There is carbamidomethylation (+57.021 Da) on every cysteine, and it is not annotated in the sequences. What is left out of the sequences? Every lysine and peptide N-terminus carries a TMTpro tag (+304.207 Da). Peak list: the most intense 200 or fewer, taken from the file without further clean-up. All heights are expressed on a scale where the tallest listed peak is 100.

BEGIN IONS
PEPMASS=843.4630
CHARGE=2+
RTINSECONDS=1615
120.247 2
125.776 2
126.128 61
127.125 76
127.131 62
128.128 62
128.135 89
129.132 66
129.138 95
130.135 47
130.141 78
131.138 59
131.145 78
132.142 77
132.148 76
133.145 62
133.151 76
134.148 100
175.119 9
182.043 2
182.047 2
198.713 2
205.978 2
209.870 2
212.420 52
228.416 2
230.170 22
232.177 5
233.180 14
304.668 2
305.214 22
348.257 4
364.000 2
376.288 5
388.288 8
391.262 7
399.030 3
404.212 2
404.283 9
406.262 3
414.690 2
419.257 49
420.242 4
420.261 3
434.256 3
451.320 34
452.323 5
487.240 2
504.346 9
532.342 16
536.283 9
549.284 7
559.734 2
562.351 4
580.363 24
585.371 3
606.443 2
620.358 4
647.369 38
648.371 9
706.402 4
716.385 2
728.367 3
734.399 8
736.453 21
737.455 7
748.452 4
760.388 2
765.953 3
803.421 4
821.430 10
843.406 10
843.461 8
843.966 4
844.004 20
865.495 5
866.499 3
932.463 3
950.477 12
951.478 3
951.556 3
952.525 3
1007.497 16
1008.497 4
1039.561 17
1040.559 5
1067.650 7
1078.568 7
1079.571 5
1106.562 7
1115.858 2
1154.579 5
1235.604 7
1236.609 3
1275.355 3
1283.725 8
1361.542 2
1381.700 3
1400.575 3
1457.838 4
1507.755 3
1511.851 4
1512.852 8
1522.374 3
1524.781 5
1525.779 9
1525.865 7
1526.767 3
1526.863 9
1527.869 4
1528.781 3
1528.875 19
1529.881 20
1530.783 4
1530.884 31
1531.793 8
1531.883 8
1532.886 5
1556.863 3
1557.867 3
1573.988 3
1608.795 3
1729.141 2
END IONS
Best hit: NIDSSEGVEK
How sure: high, 99%
Not ruled out: nothing close
PTMs: only the fixed ones
Theoretical neutral mass: 1684.9129 Da
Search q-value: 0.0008
Source protein: Zinc finger protein 532 (Zfp532, A0A0G2JZQ5)
Protein positions: 124-133
Measured neutral mass: 1684.911 Da
Peaks accounted for: 126.13 is tag reporter, 127.13 is tag reporter, 127.13 is tag reporter, 128.13 is tag reporter, 128.14 is tag reporter, 129.13 is tag reporter, 129.14 is tag reporter, 130.14 is tag reporter, 130.14 is tag reporter, 131.14 is tag reporter, 131.15 is tag reporter, 132.14 is tag reporter, 132.15 is tag reporter, 133.15 is tag reporter, 133.15 is tag reporter, 134.15 is tag reporter, 305.21 is whole tag, 391.26 is a1, 419.26 is b1, 420.26 is b1+i, 451.32 is y1, 452.32 is y1+i, 504.35 is a2, 532.34 is b2, 562.35 is y2-18, 580.36 is y2, 647.37 is b3, 648.37 is b3+i, 706.40 is a4, 716.39 is b4-18, 734.40 is b4, 736.45 is y4, 737.46 is y4+i, 803.42 is b5-18, 821.43 is b5, 843.46 is precursor^2, 843.97 is precursor^2+i, 865.50 is y5, 866.50 is y5+i, 932.46 is b6-18, 950.48 is b6, 951.48 is b6+i, 952.53 is y6, 1007.50 is b7, 1008.50 is b7+i, 1039.56 is y7, 1040.56 is y7+i, 1078.57 is a8, 1079.57 is a8+i, 1106.56 is b8, 1154.58 is y8, 1235.60 is b9, 1236.61 is b9+i

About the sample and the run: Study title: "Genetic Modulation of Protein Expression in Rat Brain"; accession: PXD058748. This one is from Rattus norvegicus. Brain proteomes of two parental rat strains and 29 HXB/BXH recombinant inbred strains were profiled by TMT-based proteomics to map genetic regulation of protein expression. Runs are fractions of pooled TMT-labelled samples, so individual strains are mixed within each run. The sample: material: whole brain. The proteins were cleaved with trypsin. Peptides were fragmented with HCD and the spectra were recorded on Orbitrap Fusion.